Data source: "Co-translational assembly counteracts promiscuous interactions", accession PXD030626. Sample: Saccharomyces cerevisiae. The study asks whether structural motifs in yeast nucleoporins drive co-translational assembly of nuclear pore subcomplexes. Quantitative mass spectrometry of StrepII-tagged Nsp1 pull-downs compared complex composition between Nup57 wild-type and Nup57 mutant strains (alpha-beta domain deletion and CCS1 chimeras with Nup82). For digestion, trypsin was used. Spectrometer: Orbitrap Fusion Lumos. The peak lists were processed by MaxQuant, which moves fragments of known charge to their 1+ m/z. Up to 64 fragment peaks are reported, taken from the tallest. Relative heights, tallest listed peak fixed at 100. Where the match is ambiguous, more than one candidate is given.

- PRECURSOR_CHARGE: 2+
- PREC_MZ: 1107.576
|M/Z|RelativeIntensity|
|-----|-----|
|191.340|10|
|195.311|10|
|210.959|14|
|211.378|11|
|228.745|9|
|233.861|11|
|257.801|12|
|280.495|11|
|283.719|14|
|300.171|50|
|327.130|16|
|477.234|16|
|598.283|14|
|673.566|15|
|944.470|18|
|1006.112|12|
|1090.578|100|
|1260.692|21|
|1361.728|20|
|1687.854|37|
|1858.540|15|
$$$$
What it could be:
- LWLNPNDTGLPLFEGSALEK - very likely, 90%
Calculated monoisotopic mass: 2213.1368 Da | Observed mass: 2213.137 Da | Residues whose order the peaks leave open: L1-W2, L3-N4, P5-D7, G9-L10, P11-K20
Identified fragments: y10 (1090.578), y12 +GL (1260.692), y13 +T (1361.728), y16 +PND (1687.854), b2 +LW (300.171), int PND (327.130), int PNDTGL (598.283)